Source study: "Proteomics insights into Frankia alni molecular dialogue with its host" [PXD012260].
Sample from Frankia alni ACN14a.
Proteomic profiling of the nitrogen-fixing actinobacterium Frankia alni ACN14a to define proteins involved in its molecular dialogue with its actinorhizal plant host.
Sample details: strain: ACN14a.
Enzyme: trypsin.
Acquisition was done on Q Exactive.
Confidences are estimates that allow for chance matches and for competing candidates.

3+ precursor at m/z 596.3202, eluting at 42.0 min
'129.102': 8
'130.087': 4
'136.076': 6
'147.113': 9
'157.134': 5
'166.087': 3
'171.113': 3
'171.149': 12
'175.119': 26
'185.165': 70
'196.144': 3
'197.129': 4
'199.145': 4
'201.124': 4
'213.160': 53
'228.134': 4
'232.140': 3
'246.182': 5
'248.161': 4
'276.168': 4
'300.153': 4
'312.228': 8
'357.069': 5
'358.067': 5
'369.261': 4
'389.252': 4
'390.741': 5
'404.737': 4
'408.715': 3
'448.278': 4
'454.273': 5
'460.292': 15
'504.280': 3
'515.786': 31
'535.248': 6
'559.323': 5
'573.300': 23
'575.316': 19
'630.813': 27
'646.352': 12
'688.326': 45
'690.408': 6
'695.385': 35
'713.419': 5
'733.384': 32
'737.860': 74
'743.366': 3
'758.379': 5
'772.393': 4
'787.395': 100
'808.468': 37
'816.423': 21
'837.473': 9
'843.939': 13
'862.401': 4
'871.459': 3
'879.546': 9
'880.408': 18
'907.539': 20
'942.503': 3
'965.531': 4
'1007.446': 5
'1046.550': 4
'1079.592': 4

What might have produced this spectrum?
VLRPGGDLVM(ox)SADALTR
How sure: 0.99

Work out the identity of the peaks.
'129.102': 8 ?
'130.087': 4 ?
'136.076': 6 ?
'147.113': 9 ?
'157.134': 5 ?
'166.087': 3 ?
'171.113': 3 ?
'171.149': 12 ?
'175.119': 26 y(1)
'185.165': 70 a(2)
'196.144': 3 ?
'197.129': 4 ?
'199.145': 4 ?
'201.124': 4 ?
'213.160': 53 b(2)
'228.134': 4 ?
'232.140': 3 ?
'246.182': 5 ?
'248.161': 4 ?
'276.168': 4 y(2)
'300.153': 4 DAL internal
'312.228': 8 ?
'357.069': 5 ?
'358.067': 5 ?
'369.261': 4 b(3)
'389.252': 4 y(3)
'390.741': 5 ?
'404.737': 4 b(8)^2
'408.715': 3 ?
'448.278': 4 ?
'454.273': 5 b(9)^2
'460.292': 15 y(4)
'504.280': 3 ?
'515.786': 31 ?
'535.248': 6 ?
'559.323': 5 ?
'573.300': 23 ?
'575.316': 19 y(5)
'630.813': 27 ?
'646.352': 12 y(6)
'688.326': 45 ?
'690.408': 6 ?
'695.385': 35 b(7)
'713.419': 5 ?
'733.384': 32 y(7)
'737.860': 74 ?
'743.366': 3 ?
'758.379': 5 ?
'772.393': 4 ?
'787.395': 100 ?
'808.468': 37 b(8)
'816.423': 21 y(8)-64
'837.473': 9 ?
'843.939': 13 ?
'862.401': 4 y(8)-18
'871.459': 3 ?
'879.546': 9 a(9)
'880.408': 18 ?
'907.539': 20 b(9)
'942.503': 3 ?
'965.531': 4 ?
'1007.446': 5 ?
'1046.550': 4 ?
'1079.592': 4 ?
Looks chimeric with: INQFELTVTK [z=2] - 147.113: y(1); 228.134: b(2); 248.161: y(2); 448.278: y(4); 690.408: y(6); 837.473: y(7); 965.531: y(8); 1046.550: b(9)